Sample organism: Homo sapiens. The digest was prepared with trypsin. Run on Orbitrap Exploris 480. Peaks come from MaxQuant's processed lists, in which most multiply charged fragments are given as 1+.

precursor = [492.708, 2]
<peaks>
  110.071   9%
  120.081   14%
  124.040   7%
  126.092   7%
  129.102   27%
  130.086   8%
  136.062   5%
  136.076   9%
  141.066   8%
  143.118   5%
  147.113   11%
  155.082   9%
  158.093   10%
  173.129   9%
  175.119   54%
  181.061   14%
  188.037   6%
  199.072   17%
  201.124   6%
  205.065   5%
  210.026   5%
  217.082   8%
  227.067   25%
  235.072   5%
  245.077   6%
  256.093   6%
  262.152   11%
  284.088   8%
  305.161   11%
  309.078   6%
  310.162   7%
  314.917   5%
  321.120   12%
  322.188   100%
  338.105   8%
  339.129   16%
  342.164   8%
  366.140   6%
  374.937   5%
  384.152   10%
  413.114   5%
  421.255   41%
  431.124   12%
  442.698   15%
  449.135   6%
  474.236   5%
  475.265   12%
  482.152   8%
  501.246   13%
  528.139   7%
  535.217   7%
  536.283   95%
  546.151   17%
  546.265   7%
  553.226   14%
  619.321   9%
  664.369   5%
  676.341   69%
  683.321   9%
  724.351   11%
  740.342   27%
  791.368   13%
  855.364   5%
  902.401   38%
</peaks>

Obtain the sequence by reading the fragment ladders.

Precursor record: m/z 492.708 | charge 2+ | neutral mass 983.401 Da.

y ladder, read from the C-terminal end, beginning with water plus a proton (19.018):
y1 175.119: +156.101 = R
y2 322.188: +147.069 = F
y3 421.255: +99.067 = V
y4 536.283: +115.028 = D
y5 683.321: +147.038 = M(+15.99)
y6 740.342: +57.021 = G
y7 855.364: +115.022 = a gap consistent with D
Gap between the last y ion and the whole peptide (MH+): 129.04 = E

Here is the b series, read from the N-terminus and starting from a proton (1.007):
b2 245.077: +244.070 = tentatively D + E, or M(+15.99) + P, order unknown
b4 449.135: +204.058 = tentatively G + M(+15.99), order unknown

Together the steps give E[115.022]GM(+15.99)DVFR, with each open stretch written as its mass.

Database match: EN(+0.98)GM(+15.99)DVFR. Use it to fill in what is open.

Gap 115.022 -> N(+0.98) (115.027)
Peptide mass: 983.402 Da (calculated).

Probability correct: 98%
Fragment ions: y2 322.188; y4 536.283; y6-CH4SO 676.341; y1 175.119; y3 421.255; y6 740.342; b2-H2O 227.067; b5-H2O 546.151; immonium F 120.081; y7-CH4SO 791.368; b4-H2O 431.124; y2-NH3 305.161; y1-NH3 158.093; y5-CH4SO 619.321; y5 683.321; a2 217.082; b3-H2O 284.088; y5(2+) 342.164; y5-CH4SO(2+) 310.162; b4 449.135; b2 245.077; GM(+15.99) internal 205.065; y7 855.364